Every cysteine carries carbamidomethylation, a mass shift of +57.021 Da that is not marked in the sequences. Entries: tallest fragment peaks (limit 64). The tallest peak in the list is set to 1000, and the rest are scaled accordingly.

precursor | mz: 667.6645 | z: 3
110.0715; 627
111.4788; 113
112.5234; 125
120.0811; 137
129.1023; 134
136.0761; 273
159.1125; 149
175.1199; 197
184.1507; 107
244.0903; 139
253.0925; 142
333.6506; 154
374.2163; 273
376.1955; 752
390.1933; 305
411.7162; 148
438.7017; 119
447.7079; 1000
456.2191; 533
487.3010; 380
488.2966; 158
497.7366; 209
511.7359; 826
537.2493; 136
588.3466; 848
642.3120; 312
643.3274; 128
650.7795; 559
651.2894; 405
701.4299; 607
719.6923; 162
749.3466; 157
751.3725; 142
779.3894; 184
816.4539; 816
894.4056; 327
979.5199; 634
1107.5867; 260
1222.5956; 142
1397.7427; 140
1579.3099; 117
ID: LDREQHDQYN[Deamidated]LTIQAR
Probability: 0.99
Other possibilities: none found
Modified residues: deamidation on N10; Chemical formula: C84H133N27O30; Explained intensity: 69%; Cleavages seen: 10 of 15; Organism: Homo sapiens; Measured neutral mass: 1999.972 Da; Stretches of unproven order: L1-Q5, Q14-A15
Annotation:
y1 +R 175.1199
y3 +QA 374.2163
y4 +I 487.3010
y5 +T 588.3466
y6 +L 701.4299
y7 +N[Deamidated] 816.4539
y8 +Y 979.5199
y9 +Q 1107.5867
y10 +D 1222.5956
b5 642.3120
b6 +H 779.3894
b6(2+) 390.1933
b7 +D 894.4056
b7(2+) 447.7079
b8(2+) +Q 511.7359
b10(2+) +YN[Deamidated] 650.7795
b7-H2O(2+) 438.7017
b12-NH3(2+) 749.3466
int. HD 253.0925
imm. H 110.0715
imm. Y 136.0761

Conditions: Sample origin: Homo sapiens. Sample conditions: material: urine; method: Orbitrap Exploris 480, FAIMS 3 compensation voltages, 180 min gradient. The protein sample was treated with trypsin for digestion. Fragmentation mode: HCD.